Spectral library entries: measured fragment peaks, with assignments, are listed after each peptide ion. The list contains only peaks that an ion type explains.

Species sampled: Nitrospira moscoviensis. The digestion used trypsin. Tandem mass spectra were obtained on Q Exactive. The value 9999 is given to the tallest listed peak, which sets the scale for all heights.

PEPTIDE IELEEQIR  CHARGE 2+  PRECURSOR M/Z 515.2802
86.097  9999 <immonium L/I>
102.055  1169 <immonium E>
175.118  1842 <y1>
215.138  3330 <a2>
243.132  2297 <b2>
416.258  624 <y3>
545.298  1108 <y4>
674.336  1191 <y5>
787.426  3642 <y6>
916.451  843 <y7>
Posterior probability: 0.99

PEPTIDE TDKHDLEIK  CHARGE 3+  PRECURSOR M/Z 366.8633
84.045  897 <immonium E-18>
84.081  2998 <immonium K-17>
86.097  9999 <immonium L/I>
88.039  330 <immonium D>
102.055  459 <immonium E>
110.071  716 <immonium H>
129.102  3215 <y1-18>
130.086  1676 <y1-17>
147.112  1888 <y1>
189.086  263 <a2>
217.081  191 <b2>
260.196  987 <y2>
299.134  199 <b5^2+>
358.160  268 <internal DLE>
371.227  287 <y3-18>
377.707  271 <y6^2+>
495.216  321 <internal HDLE>
597.252  184 <b5>
617.344  325 <y5>
754.402  396 <y6>
Posterior probability: 0.99